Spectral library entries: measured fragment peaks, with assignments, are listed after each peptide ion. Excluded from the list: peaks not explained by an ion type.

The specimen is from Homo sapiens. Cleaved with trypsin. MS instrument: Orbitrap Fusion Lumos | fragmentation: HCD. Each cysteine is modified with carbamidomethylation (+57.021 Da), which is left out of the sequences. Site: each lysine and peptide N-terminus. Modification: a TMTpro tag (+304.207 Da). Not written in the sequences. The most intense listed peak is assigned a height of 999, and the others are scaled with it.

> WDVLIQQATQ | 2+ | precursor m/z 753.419
147.076 198 y1
230.114 48 y2-H2O
231.098 42 y2-NH3
242.150 63 IQ internal
248.124 240 y2
257.124 72 QQ internal
301.151 87 y3-H2O
305.214 48 whole tag
328.162 34 QQA internal
429.209 43 y4-H2O
491.294 64 b1
557.268 34 y5-H2O
606.321 279 b2
677.396 36 a3
705.389 544 b3
790.479 72 a4
818.473 999 b4
903.561 35 a5
931.557 472 b5
1059.615 204 b6
1187.674 72 b7
1258.711 35 b8
Probability correct: 0.99